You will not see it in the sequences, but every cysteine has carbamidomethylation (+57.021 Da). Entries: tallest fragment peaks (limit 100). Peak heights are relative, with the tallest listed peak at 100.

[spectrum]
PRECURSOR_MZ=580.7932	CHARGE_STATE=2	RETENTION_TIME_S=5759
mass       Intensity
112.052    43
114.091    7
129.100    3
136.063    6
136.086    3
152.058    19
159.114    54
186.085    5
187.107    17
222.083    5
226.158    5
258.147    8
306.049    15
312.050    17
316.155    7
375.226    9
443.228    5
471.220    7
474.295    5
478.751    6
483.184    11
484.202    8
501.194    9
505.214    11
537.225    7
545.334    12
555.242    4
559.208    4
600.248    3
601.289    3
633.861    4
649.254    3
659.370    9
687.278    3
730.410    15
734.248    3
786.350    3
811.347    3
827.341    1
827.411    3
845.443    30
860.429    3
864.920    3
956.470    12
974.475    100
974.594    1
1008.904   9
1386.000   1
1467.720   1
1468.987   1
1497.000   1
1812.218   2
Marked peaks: a2 159.114 | b2 187.107 | y2-H2O 258.147 | b3 316.155 | y3 375.226 | y4 474.295 | b5-H2O 484.202 | y5 545.334 | y6 659.370 | y7 730.410 | b8 786.350 | y8-H2O 827.411 | y8 845.443 | y9-H2O 956.470 | y9 974.475
Sequence: SVEDANAVVEK (99%)
Chemical formula: C48H81N13O20 | Monoisotopic mass: 1159.5721 Da | Precursor mass error: -0.2 ppm | Precursor neutral mass: 1159.572 Da | Order not shown by the fragments: S1-V2, V9-K11

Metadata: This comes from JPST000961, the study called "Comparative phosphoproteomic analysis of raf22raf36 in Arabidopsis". The sample was taken from Arabidopsis thaliana. Peptides were produced with trypsin as the protease. Instrument of acquisition: TripleTOF 5600.